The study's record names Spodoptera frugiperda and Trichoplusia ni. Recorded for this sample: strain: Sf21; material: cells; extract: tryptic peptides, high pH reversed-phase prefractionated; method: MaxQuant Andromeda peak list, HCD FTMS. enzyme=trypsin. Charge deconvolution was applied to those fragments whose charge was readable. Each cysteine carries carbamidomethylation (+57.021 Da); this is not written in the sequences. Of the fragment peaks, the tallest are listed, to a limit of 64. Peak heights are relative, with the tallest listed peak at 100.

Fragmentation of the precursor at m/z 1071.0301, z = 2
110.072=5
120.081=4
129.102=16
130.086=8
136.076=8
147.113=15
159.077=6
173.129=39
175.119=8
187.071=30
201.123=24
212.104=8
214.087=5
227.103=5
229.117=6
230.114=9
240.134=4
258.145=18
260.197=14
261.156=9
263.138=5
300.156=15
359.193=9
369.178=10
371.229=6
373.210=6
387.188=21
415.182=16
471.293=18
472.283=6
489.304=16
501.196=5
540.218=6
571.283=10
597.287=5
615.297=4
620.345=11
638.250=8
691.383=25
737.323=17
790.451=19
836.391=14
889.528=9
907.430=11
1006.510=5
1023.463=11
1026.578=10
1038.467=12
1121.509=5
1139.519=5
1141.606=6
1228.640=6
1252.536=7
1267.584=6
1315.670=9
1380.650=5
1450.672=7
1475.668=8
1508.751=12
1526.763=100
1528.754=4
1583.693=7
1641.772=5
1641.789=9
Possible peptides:
* SIGELDPNSSDHVVAMTQLK: confident, 99%
Chemical formula: C90H149N25O33S
Monoisotopic mass: 2140.0470 Da
Precursor mass error: -0.6 ppm
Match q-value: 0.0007
From protein: Protein FAM76A isoform X1 (LOC118268358, A0A2H1VKW1)
Location: 207-226
Protein's organism: Spodoptera frugiperda
Measured neutral mass: 2140.046 Da
Matched peaks: y1 = 147.113 | y2 = 260.197 | y4 = 489.304 | y5 = 620.345 | y6 = 691.383 | y7 = 790.451 | y8 = 889.528 | y9 = 1026.578 | y10 = 1141.606 | y11 = 1228.640 | y12 = 1315.670 | y14 = 1526.763 | y15 = 1641.789 | b2 = 201.123 | b3 = 258.145 | b4 = 387.188 | b6 = 615.297 | b12 = 1252.536 | b14 = 1450.672 | y1-H2O = 129.102 | y1-NH3 = 130.086 | y3-NH3 = 371.229 | y4-H2O = 471.293 | y14-H2O = 1508.751 | b3-H2O = 240.134 | b4-H2O = 369.178 | b6-H2O = 597.287 | a2 = 173.129 | a4 = 359.193 | int GE-CO = 159.077 | int GE = 187.071 | int PN = 212.104 | int LD = 229.117 | int TQ = 230.114 | int IGE = 300.156 | int GELD = 415.182 | int PNSSD = 501.196 | int PNSSDH = 638.250 | imm H = 110.072